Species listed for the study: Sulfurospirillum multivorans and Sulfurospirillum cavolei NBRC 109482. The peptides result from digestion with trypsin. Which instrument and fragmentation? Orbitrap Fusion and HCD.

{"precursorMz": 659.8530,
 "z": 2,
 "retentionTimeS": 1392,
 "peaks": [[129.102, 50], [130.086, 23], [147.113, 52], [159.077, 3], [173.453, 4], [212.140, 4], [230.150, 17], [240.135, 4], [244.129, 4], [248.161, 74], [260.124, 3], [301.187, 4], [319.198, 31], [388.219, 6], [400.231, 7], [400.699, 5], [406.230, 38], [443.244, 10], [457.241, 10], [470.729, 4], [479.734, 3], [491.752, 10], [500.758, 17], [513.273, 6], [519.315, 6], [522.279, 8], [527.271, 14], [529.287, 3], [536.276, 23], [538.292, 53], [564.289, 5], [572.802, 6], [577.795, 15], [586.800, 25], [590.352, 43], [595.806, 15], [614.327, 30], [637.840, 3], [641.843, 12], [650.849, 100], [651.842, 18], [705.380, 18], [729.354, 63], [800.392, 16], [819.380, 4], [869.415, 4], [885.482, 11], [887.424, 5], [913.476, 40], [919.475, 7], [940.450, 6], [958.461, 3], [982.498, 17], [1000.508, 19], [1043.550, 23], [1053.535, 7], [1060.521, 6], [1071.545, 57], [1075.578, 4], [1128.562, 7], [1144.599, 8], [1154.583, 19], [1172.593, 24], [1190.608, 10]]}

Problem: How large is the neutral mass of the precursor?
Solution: Multiplying (m/z − 1.00728) by 2 gives a neutral mass of 1317.691 Da.

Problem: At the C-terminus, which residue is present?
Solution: K, that is, lysine.

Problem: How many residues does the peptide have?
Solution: 12 residues.

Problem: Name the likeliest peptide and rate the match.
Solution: KDRVDDALSATK
Confidence in the match: secure

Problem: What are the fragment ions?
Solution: y1 = 147.113, y2 = 248.161, y3 = 319.198, y4 = 406.230, y5 = 519.315, y6 = 590.352, y7 = 705.380, y9 = 919.475, y10 = 1075.578, y10++ = 538.292, y11 = 1190.608, y11++ = 595.806, b2 = 244.129, b3 = 400.231, b5 = 614.327, b6 = 729.354, b7 = 800.392, b7++ = 400.699, b8 = 913.476, b8++ = 457.241, b9 = 1000.508, b9++ = 500.758, b10 = 1071.545, b10++ = 536.276, b11 = 1172.593, b11++ = 586.800, y1-H2O = 129.102, y1-NH3 = 130.086, y2-H2O = 230.150, y3-H2O = 301.187, y4-H2O = 388.219, y10-H2O++ = 529.287, b9-H2O = 982.498, b9-H2O++ = 491.752, b10-H2O = 1053.535, b10-H2O++ = 527.271, b11-H2O = 1154.583, b11-H2O++ = 577.795, a8 = 885.482, a10 = 1043.550, a11 = 1144.599, parent-H2O++ = 650.849, int. SA = 159.077, int. SAT = 260.124

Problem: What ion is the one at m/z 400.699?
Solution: That peak, m/z 400.699, is b7++: the first 7 residues (KDRVDDA), charge 2+.

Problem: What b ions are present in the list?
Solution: b2, b3, b5, b6, b7, b8, b9, b10 and b11.

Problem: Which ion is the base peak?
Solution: The peak at m/z 650.849 is the ion parent-H2O++, which here means the whole peptide after loss of water.